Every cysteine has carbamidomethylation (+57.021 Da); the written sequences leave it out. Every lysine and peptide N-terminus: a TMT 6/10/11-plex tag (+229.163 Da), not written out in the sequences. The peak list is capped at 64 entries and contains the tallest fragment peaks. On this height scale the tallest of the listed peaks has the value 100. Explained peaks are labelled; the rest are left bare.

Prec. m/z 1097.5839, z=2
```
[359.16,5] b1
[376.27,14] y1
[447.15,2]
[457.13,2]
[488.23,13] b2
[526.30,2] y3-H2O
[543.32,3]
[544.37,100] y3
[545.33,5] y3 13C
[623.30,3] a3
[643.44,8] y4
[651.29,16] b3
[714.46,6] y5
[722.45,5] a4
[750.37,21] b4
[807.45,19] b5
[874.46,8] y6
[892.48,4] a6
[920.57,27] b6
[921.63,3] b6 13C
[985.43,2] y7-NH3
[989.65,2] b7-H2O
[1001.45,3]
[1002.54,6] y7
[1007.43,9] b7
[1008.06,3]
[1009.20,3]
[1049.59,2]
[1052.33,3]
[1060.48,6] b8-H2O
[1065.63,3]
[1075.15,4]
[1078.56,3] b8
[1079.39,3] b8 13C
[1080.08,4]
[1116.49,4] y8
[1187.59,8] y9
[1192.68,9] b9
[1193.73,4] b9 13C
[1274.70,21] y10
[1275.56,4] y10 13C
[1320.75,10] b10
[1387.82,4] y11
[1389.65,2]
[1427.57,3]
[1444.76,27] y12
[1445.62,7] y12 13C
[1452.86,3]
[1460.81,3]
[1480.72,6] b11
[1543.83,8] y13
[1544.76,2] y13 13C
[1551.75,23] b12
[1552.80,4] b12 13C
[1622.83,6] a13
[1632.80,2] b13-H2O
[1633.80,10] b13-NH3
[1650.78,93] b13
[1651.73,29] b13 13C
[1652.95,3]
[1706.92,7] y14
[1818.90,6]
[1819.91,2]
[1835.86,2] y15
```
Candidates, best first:
1. EEYVGLSANQCAVPAK, probability 99%
PTMs: only the fixed ones
Calculated mass: 2193.1505 Da
Mass error: +1.2 ppm
Share of listed intensity explained: 92%
Backbone bonds with an ion: 14 of 15
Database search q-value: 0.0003
Protein match: Trefoil factor 3 (TFF3, Q07654)
Precursor neutral mass: 2193.153 Da
Cleavage: one end was not made by the enzyme
Stretches of unproven order: P14-A15

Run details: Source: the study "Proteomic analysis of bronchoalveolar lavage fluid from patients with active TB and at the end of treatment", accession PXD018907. The sample material stems from Homo sapiens. enzyme=trypsin. Mass spectrometer Orbitrap Fusion Lumos, fragmentation CID. Fragment tolerance: 0.5 m/z.